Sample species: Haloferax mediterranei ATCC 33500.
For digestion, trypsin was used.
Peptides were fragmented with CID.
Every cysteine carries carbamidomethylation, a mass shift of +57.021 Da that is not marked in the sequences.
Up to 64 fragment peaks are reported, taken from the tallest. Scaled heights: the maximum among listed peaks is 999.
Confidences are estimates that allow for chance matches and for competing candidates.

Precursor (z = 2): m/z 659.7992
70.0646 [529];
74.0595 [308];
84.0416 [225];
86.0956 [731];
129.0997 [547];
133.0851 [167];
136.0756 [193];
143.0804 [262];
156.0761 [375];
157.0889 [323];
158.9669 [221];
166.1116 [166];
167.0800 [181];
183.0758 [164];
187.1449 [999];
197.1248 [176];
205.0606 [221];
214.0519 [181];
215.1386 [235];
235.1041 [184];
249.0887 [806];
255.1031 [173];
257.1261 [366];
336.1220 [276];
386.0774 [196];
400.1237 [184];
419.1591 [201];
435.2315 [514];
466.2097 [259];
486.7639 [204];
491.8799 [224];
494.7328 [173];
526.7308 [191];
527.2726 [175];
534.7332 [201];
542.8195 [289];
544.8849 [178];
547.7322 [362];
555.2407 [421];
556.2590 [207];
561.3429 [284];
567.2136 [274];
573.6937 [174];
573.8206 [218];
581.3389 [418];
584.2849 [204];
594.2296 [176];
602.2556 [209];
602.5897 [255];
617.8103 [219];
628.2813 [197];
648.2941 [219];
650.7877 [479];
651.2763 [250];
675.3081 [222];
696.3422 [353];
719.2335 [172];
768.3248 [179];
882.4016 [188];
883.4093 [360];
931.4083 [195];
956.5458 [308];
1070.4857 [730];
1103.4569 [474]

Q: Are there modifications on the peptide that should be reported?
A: Yes. Present: oxidation on M2.

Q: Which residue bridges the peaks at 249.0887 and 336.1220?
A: The two peaks differ by 87.0333; this matches serine (S), residue mass 87.0320.

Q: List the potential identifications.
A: {"TM(ox)STGENFPYR": 0.90}

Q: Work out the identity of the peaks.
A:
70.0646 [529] immonium P;
74.0595 [308] a1;
84.0416 [225] ?;
86.0956 [731] ?;
129.0997 [547] ?;
133.0851 [167] ?;
136.0756 [193] immonium Y;
143.0804 [262] ?;
156.0761 [375] ?;
157.0889 [323] ?;
158.9669 [221] ?;
166.1116 [166] ?;
167.0800 [181] ?;
183.0758 [164] ?;
187.1449 [999] ?;
197.1248 [176] ?;
205.0606 [221] ?;
214.0519 [181] ?;
215.1386 [235] ?;
235.1041 [184] ?;
249.0887 [806] b2;
255.1031 [173] ?;
257.1261 [366] ?;
336.1220 [276] b3;
386.0774 [196] ?;
400.1237 [184] ?;
419.1591 [201] b4-H2O;
435.2315 [514] y3;
466.2097 [259] ?;
486.7639 [204] ?;
491.8799 [224] ?;
494.7328 [173] ?;
526.7308 [191] ?;
527.2726 [175] ?;
534.7332 [201] ?;
542.8195 [289] ?;
544.8849 [178] ?;
547.7322 [362] ?;
555.2407 [421] ?;
556.2590 [207] ?;
561.3429 [284] ?;
567.2136 [274] ?;
573.6937 [174] ?;
573.8206 [218] ?;
581.3389 [418] ?;
584.2849 [204] ?;
594.2296 [176] ?;
602.2556 [209] ?;
602.5897 [255] ?;
617.8103 [219] ?;
628.2813 [197] ?;
648.2941 [219] ?;
650.7877 [479] precursor-H2O(2+);
651.2763 [250] precursor-NH3(2+);
675.3081 [222] ?;
696.3422 [353] y5;
719.2335 [172] ?;
768.3248 [179] ?;
882.4016 [188] y7;
883.4093 [360] ?;
931.4083 [195] ?;
956.5458 [308] ?;
1070.4857 [730] y9;
1103.4569 [474] ?

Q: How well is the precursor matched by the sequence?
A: The error is +13.6 ppm, given a calculated m/z of 659.7903.

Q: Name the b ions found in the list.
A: b2 and b3.

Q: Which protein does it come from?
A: Cytochrome B (norB, I3R6L7), residues 571 to 581.

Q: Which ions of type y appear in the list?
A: y3, y5, y7 and y9.